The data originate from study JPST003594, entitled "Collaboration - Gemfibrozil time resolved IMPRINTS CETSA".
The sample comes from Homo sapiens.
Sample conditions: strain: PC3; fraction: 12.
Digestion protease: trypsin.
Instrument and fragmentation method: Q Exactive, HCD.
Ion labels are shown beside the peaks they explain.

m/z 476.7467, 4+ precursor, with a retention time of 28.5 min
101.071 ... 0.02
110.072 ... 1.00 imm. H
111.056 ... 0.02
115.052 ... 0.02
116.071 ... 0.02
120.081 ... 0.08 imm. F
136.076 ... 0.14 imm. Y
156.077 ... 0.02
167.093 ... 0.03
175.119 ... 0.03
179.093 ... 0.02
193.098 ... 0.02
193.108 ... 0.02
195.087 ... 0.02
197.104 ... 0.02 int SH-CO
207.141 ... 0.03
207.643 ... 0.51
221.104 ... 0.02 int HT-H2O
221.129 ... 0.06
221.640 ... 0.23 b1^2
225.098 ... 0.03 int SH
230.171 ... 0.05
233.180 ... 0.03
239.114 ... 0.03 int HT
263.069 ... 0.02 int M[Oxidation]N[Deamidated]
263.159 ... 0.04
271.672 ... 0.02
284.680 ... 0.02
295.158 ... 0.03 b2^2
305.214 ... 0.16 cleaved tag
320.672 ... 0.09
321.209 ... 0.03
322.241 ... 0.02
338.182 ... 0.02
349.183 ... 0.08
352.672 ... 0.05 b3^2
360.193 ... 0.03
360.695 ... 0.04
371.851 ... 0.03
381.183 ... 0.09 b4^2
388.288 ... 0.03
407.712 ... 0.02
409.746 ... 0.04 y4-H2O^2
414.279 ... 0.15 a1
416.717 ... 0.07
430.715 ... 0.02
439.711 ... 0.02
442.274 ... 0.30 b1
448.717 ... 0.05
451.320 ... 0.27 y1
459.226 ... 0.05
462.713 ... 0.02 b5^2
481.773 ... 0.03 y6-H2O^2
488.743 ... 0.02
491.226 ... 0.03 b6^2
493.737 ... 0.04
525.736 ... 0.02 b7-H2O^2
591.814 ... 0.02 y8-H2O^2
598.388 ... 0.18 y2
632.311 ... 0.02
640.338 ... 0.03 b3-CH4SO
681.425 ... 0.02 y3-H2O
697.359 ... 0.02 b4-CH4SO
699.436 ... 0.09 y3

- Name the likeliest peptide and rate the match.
  [TMTpro]-HM[Oxidation]N[Deamidated]GYGSHTFK[TMTpro]
Match confidence: very high
Alternatives: none

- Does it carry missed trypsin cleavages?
  No, none.

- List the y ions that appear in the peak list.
  y1, y2 and y3.

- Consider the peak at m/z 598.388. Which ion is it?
  m/z 598.388 is labelled y2, which refers to the last 2 residues (FK), charge 1+.

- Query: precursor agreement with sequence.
  Theoretical m/z = 476.7459, thus error = +1.7 ppm.